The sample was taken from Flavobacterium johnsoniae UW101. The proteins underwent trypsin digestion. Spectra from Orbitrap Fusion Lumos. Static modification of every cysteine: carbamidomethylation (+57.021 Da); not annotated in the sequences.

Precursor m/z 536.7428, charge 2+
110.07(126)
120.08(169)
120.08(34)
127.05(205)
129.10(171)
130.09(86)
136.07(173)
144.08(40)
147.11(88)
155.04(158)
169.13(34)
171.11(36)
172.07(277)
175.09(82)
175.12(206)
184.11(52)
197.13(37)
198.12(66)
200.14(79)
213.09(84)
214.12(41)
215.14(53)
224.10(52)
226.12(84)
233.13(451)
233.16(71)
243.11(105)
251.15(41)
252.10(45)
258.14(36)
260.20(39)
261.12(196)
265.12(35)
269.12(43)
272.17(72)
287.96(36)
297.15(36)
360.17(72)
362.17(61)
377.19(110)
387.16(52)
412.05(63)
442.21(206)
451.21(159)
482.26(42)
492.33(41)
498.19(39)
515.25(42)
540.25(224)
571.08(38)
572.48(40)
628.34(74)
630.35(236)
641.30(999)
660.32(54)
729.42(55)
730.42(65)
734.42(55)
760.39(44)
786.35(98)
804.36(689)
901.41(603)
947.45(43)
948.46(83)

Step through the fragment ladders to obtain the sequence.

The neutral mass of the precursor (m/z 536.7428, 2+) is 1071.471 Da.

y series | from C-terminus | start H2O + H+ (19.018):
y1 175.12: +156.10 = R
y ion 377.19: +202.07 = maybe A + M, or D + S; order not shown
y ion 540.25: +163.06 = Y
y ion 641.30: +101.05 = T
y ion 804.36: +163.06 = Y
y ion 901.41: +97.05 = P
What remains between the final y ion and the whole peptide (MH+)? 171.07 = maybe G + N; order not shown

b series, read from the N-terminus, starting from a proton (1.007):
b2 172.07: +171.06 = maybe G + N; order not shown
b3 269.12: +97.05 = P

These singly charged ions give only part of the sequence: <171.06>PYTY<202.07>R.

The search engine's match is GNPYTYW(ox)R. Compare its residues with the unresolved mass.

171.06 = GN (calculated 171.064)
202.07 = W(ox) (calculated 202.074)
The peptide's calculated mass is 1071.477 Da.

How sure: 90%
Fragment assignments: 641.30 is y_4, 804.36 is y_5, 901.41 is y_6, 233.13 is PY-CO internal, 172.07 is b_2, 540.25 is y_3, 442.21 is y_6-H2O++, 175.12 is y_1, 261.12 is PY internal, 136.07 is immonium Y, 451.21 is y_6++, 155.04 is b_2-NH3, 377.19 is y_2, 786.35 is y_5-H2O, 360.17 is y_2-NH3, 362.17 is PYT internal, 252.10 is b_3-NH3, 269.12 is b_3, 144.08 is a_2, 265.12 is YT internal